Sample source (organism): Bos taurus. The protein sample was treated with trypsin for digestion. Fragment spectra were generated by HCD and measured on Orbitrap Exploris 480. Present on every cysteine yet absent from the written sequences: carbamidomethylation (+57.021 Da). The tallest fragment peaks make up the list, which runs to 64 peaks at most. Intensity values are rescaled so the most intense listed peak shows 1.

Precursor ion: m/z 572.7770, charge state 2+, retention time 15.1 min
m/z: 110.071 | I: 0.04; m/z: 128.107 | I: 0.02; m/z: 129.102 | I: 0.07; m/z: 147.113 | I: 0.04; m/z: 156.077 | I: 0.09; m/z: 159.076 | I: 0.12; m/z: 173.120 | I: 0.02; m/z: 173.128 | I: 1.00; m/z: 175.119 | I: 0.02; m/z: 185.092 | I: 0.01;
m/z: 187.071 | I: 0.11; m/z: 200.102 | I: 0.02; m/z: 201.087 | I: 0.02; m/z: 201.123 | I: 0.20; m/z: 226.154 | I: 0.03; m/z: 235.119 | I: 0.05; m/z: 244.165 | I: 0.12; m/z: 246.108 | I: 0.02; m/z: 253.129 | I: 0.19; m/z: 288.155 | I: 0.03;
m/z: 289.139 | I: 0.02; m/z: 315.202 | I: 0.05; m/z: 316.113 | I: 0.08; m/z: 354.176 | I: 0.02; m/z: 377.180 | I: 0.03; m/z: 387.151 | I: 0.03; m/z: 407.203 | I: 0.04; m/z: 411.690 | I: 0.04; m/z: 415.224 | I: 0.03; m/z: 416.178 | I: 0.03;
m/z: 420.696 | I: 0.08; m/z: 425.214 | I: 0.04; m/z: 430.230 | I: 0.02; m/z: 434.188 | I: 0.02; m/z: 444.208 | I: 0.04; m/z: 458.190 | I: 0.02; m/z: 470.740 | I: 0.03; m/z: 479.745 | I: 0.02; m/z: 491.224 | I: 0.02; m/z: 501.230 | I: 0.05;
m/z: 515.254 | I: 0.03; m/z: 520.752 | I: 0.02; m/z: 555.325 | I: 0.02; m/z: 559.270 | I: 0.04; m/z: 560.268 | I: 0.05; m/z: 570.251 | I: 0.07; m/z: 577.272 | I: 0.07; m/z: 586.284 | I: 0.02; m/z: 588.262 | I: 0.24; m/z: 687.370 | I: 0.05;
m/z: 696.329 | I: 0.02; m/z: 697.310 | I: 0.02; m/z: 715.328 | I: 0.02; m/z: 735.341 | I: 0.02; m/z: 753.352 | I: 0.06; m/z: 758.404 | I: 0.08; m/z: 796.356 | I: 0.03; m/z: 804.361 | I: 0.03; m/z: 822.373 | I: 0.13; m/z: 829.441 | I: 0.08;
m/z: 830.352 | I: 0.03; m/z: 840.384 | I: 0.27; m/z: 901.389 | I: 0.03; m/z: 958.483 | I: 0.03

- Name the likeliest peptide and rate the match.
  - DAEAAKEDAPK [near certain]

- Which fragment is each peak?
  129.102 (y1-H2O) | 147.113 (y1) | 159.076 (a2) | 187.071 (b2) | 226.154 (y2-H2O) | 244.165 (y2) | 315.202 (y3) | 316.113 (b3) | 387.151 (b4) | 415.224 (y8²⁺) | 430.230 (y4) | 444.208 (internal AKED) | 458.190 (b5) | 470.740 (y9-H2O²⁺) | 479.745 (y9²⁺) | 559.270 (y5) | 586.284 (b6) | 687.370 (y6) | 697.310 (b7-H2O) | 715.328 (b7) | 758.404 (y7) | 829.441 (y8) | 830.352 (b8) | 901.389 (b9) | 958.483 (y9)

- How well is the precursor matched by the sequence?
  Taking 572.7777 as the calculated m/z, the error equals -1.2 ppm.

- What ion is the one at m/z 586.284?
  That peak, m/z 586.284, is b6: the first 6 residues (DAEAAK), charge 1+.

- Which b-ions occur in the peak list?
  b2, b3, b4, b5, b6, b7, b8 and b9.

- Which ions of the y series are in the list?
  y1, y2, y3, y4, y5, y6, y7, y8 and y9.